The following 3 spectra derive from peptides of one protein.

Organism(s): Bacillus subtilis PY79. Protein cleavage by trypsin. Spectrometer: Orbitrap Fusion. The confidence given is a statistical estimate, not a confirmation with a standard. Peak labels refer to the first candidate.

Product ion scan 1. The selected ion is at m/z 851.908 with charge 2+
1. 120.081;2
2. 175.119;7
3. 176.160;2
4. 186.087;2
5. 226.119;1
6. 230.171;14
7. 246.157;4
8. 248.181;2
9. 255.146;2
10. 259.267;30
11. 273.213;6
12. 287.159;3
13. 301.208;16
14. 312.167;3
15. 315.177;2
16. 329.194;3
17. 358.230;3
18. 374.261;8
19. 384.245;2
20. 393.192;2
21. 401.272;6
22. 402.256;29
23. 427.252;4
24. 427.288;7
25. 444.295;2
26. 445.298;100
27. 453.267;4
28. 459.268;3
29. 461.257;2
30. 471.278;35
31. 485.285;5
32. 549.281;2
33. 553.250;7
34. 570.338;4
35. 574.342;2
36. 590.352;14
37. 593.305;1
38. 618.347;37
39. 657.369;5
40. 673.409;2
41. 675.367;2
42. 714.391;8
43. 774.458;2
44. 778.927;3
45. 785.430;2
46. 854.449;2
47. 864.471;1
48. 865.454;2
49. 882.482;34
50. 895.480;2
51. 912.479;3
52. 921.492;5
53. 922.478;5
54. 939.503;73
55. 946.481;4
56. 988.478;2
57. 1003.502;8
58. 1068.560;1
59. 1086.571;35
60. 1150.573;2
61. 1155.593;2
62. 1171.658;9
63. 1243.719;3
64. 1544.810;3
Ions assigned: 175.119 = y1 +R, 246.157 = y2 +A, 393.192 = y3 +M(+15.99), 549.281 = y5 +GV, 946.481 = y10, 1003.502 = y11 +G, 1150.573 = y12 +F, 301.208 = b1 +(+229.16)-A, 402.256 = b2 +T, 553.250 = b3 +C(+47.98), 329.194 = y3-CH4SO, 485.285 = y5-CH4SO, 657.369 = y7-CH4SO, 714.391 = y8-CH4SO, 785.430 = y9-CH4SO, 882.482 = y10-CH4SO, 939.503 = y11-CH4SO, 1086.571 = y12-CH4SO, 384.245 = b2-H2O, 273.213 = a1, 374.261 = a2, 120.081 = immonium F, 230.171 = intact tag
Possible peptides:
1) (+229.16)-ATC(+47.98)FGPAGATGVM(+15.99)AR, probability 0.90

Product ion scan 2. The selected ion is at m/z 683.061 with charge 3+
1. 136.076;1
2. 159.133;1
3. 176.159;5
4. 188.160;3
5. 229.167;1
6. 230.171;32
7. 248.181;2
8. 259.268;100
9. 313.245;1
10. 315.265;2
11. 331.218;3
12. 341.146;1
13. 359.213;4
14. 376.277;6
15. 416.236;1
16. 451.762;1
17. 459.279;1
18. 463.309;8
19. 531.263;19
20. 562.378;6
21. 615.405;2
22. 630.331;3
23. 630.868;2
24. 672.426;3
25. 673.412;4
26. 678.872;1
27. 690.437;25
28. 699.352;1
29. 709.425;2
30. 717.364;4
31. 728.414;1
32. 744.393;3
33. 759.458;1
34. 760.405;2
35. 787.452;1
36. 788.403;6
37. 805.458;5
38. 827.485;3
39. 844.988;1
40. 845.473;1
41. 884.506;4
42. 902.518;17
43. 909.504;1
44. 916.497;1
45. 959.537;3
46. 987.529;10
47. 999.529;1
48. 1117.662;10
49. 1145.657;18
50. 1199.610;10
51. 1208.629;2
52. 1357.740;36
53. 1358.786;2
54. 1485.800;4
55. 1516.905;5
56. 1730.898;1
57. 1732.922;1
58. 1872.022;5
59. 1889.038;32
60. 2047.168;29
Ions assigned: 376.277 = y1 +K(+229.16), 463.309 = y2 +S, 562.378 = y3 +V, 690.437 = y4 +Q, 805.458 = y5 +N(+0.98), 902.518 = y6 +P, 451.762 = y6++, 709.425 = y9++ +SAK(+229.16), 1516.905 = y10 +V, 844.988 = y12++ +GD, 359.213 = b1 +(+229.16)-E, 416.236 = b2 +G, 531.263 = b3 +D, 630.331 = b4 +V, 717.364 = b5 +S, 788.403 = b6 +A, 1145.657 = b7 +K(+229.16), 1357.740 = b9 +PN(+0.98), 1485.800 = b10 +Q, 672.426 = y4-H2O, 673.412 = y4-NH3, 787.452 = y5-H2O, 884.506 = y6-H2O, 699.352 = b5-H2O, 331.218 = a1, 760.405 = a6, 1117.662 = a7, 2047.168 = prec, 341.146 = int(PN(+0.98)Q), 615.405 = int(VSAK(+229.16)), 230.171 = intact tag
Possible peptides:
1) (+229.16)-EGDVSAK(+229.16)PN(+0.98)QVSK(+229.16), probability 0.99

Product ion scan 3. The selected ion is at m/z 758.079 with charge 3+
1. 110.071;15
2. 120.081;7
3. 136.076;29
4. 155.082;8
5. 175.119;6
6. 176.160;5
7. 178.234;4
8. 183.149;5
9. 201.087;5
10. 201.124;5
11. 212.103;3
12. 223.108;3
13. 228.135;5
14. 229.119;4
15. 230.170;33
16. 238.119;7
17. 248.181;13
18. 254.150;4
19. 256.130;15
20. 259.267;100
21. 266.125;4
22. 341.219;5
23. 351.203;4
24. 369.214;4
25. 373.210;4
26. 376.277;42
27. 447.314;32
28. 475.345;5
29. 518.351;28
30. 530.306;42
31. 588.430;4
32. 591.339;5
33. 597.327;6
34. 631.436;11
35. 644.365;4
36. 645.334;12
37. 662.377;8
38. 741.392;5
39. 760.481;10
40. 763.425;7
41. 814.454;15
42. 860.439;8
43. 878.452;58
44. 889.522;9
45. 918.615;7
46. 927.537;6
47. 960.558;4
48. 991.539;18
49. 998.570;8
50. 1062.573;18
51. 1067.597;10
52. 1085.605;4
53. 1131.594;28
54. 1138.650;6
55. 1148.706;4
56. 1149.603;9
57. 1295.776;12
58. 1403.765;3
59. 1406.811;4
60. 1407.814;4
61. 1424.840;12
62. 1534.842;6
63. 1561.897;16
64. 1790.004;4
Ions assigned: 376.277 = y1 +K(+229.16), 447.314 = y2 +A, 518.351 = y3 +A, 631.436 = y4 +L, 760.481 = y5 +E, 889.522 = y6 +E, 960.558 = y7 +A, 591.339 = b3 +(+229.16)-M(+15.99)LT, 662.377 = b4 +A, 763.425 = b5 +T, 878.452 = b6 +D, 991.539 = b7 +L, 1062.573 = b8 +A, 1149.603 = b9 +S, 644.365 = b4-H2O, 814.454 = b6-CH4SO, 860.439 = b6-H2O, 927.537 = b7-CH4SO, 998.570 = b8-CH4SO, 1085.605 = b9-CH4SO, 1131.594 = b9-H2O, 201.087 = int(AE), 201.124 = int(DL-CO), 229.119 = int(DL), 136.076 = immonium Y, 230.170 = intact tag
Possible peptides:
1) (+229.16)-M(+15.99)LTATDLASYAEELAAK(+229.16), probability 0.99

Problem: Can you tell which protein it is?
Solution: Probable cytosol aminopeptidase (pepA, O32106).

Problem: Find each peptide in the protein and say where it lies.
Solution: EGDVSAKPNQVSK (45-57), MLTATDLASYAEELAAK (191-207), ATCFGPAGATGVMAR (469-483).

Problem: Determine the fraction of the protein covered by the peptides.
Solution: 45 of the 500 residues, or 9%.